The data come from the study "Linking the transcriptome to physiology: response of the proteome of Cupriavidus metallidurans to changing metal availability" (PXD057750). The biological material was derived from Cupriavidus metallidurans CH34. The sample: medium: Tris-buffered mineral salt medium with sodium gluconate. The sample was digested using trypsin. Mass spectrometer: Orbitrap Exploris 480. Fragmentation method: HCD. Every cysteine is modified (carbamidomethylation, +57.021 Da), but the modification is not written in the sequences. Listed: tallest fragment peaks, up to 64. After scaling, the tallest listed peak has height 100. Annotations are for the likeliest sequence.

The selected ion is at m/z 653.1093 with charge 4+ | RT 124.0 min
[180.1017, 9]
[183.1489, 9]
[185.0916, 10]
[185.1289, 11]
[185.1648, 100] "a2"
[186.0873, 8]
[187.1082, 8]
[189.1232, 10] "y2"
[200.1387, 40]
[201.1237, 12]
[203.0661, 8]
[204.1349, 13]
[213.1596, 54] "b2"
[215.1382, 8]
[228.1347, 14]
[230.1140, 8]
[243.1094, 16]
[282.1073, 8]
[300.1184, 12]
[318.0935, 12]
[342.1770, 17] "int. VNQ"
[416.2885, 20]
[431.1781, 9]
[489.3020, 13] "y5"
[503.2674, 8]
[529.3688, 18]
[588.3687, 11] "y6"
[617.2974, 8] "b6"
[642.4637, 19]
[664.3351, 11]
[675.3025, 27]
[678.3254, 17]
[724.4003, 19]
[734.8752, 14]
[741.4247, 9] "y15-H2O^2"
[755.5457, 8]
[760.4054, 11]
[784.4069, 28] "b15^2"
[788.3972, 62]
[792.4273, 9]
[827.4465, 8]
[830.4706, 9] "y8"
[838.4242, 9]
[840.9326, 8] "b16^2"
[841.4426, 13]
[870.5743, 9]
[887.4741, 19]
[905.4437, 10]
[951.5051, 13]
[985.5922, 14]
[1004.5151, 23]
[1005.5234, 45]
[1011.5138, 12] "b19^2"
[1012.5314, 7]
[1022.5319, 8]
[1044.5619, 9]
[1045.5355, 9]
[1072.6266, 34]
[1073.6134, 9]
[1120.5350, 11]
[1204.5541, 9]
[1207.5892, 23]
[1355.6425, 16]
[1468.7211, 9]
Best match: VLSDMAIHDKPAFAAIVNQVKATVA
Confidence in the match: strong, 90%
Other possibilities: none in contention
Mods: none
Chemical formula: C117H193N31O34S
Calculated mass: 2608.4047 Da
Precursor error: +1.3 ppm
Matched intensity: 27%
Bond coverage: 8 of 24
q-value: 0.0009
Observed mass: 2608.408 Da
Residues the ladder does not order: V1-L2, S3-A6, I7-A15, N18-Q19, K21-T23, V24-A25
Probable co-eluting peptide: KVM[Oxidation]DAGGLVSDDIIIGLVK, 3+, precursor 653.70. Ions: y4 416.2885, y5 529.3688, b8 788.3972, y9 985.5922, y10 1072.6266, b12 1204.5541